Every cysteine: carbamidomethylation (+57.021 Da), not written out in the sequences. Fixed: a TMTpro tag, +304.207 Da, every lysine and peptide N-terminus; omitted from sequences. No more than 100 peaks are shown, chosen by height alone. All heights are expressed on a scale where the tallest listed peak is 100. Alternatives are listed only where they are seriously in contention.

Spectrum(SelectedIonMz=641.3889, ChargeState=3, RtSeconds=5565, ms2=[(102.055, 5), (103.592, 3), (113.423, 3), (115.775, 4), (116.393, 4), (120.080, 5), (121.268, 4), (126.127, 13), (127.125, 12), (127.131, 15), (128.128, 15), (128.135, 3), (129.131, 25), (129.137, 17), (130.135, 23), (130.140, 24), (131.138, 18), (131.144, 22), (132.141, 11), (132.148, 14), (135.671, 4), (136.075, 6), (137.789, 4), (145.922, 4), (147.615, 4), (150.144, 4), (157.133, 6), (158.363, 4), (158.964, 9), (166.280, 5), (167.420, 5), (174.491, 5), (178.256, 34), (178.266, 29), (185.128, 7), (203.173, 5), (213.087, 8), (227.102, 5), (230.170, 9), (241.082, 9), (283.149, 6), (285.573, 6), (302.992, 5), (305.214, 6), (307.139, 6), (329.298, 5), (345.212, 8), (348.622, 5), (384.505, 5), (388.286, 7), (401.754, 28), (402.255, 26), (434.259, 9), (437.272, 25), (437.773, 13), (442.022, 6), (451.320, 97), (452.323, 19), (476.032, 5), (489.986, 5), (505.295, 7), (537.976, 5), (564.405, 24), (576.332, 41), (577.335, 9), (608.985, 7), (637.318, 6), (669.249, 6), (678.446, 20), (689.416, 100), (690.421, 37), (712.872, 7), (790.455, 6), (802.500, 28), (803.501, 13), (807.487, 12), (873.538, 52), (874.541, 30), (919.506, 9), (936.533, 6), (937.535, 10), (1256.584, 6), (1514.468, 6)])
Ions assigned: 451.32: y1, 564.41: y2, 678.45: y3, 807.49: y4, 936.53: y5, 434.26: b1, 505.30: b2, 576.33: b3, 689.42: b4, 802.50: b5, 873.54: b6, 919.51: y5-NH3, 157.13: internal AL-CO, 185.13: internal AL, 102.06: immonium E, 305.21: cleaved tag, 126.13: reporter, 127.13: reporter, 127.13: reporter, 128.13: reporter, 128.14: reporter, 129.13: reporter, 129.14: reporter, 130.14: reporter, 130.14: reporter, 131.14: reporter, 131.14: reporter, 132.14: reporter, 132.15: reporter, 452.32: y1 isotope, 577.34: b3 isotope, 690.42: b4 isotope, 803.50: b5 isotope, 874.54: b6 isotope
Peptide: EAALLALEENIK
Estimated probability: 99%
Formula: C74[13C]14H150N16[15N]4O26 | Intensity explained: 65% | From protein: ATPase family gene 2 protein homolog A (Afg2a, Q3UMC0) | Protein positions: 842-853 | Organism: Mus musculus

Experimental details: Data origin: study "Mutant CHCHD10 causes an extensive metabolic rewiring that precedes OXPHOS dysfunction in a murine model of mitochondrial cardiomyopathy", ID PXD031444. Sample origin: Mus musculus. Peptides were generated by digestion with trypsin. Spectra were acquired by HCD fragmentation; the instrument was Orbitrap Fusion Lumos.